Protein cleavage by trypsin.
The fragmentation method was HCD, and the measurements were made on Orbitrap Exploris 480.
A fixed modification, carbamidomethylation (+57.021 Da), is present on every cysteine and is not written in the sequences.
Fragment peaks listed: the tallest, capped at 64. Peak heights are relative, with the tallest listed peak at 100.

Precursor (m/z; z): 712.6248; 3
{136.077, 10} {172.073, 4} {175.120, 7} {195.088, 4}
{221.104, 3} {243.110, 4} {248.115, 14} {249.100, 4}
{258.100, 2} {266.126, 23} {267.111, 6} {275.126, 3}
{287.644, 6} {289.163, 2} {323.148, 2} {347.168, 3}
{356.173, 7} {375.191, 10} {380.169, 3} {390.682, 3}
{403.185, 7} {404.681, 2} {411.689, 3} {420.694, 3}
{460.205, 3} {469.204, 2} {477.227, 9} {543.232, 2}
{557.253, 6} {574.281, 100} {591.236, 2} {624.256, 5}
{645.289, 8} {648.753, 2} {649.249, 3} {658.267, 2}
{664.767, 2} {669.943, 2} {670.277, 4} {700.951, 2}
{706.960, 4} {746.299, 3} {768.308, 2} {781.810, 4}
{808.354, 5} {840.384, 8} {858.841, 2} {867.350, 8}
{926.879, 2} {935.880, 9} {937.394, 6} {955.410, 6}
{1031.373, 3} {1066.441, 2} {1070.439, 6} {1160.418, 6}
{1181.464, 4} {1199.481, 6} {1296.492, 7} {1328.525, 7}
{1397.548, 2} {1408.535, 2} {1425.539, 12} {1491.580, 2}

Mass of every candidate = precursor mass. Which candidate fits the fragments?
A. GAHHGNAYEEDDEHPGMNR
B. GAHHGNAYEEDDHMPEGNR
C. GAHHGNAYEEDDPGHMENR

Select A (GAHHGNAYEEDDEHPGMNR). Tally of matched b and y ions: 34 for A, 28 for B and 29 for C.

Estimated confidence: 99%
Explained peaks:
imm Y	136.08
internal GN	172.07
y1	175.12
internal HG	195.09
internal GNA	243.11
b3-18	248.12
internal EH-18	249.10
b3	266.13
internal EH	267.11
internal HH	275.13
y5(2+)	287.64
y2	289.16
b7(2+)	323.15
y6(2+)	356.17
a4	375.19
internal HGNA	380.17
b4	403.19
b8(2+)	404.68
y7-18(2+)	411.69
y7(2+)	420.69
b5	460.21
b9(2+)	469.20
y4	477.23
y5-17	557.25
y5	574.28
b11(2+)	591.24
y16(3+)	624.26
b7	645.29
b12(2+)	648.75
y11(2+)	664.77
y17(3+)	669.94
y17(3+) M+1	670.28
precursor-17(3+)	706.96
y12(2+)	746.30
b14(2+)	781.81
b8	808.35
y7	840.38
b16(2+)	858.84
y15(2+)	867.35
y16-18(2+)	926.88
y16(2+)	935.88
b9	937.39
y8	955.41
b10	1066.44
y9	1070.44
b11	1181.46
y10	1199.48
b12	1296.49
y11	1328.53
a13	1397.55
b13	1425.54
y12	1491.58